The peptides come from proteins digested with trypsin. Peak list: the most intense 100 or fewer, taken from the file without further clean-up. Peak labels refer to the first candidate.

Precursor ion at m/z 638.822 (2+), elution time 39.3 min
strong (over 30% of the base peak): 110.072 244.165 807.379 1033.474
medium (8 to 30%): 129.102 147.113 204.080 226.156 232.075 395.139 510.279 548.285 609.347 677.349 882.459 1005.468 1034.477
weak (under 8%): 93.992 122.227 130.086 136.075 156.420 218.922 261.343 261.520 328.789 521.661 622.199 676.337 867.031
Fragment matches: 129.102 (y1-H2O) | 130.086 (y1-NH3) | 136.075 (imm(Y)) | 147.113 (y1) | 226.156 (y2-H2O) | 244.165 (y2) | 548.285 (b4) | 676.337 (b5) | 807.379 (b6) | 1033.474 (b8) | 1034.477 (b8 isotope)
Possible identities:
1) RLYDQMPEPK (99%)
Modified residues: none; Elemental formula: C56H89N15O17S; Calculated mass: 1275.6282 Da; Matched intensity: 56%; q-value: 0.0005; Organism: Helicobacter pylori; Measured neutral mass: 1275.629 Da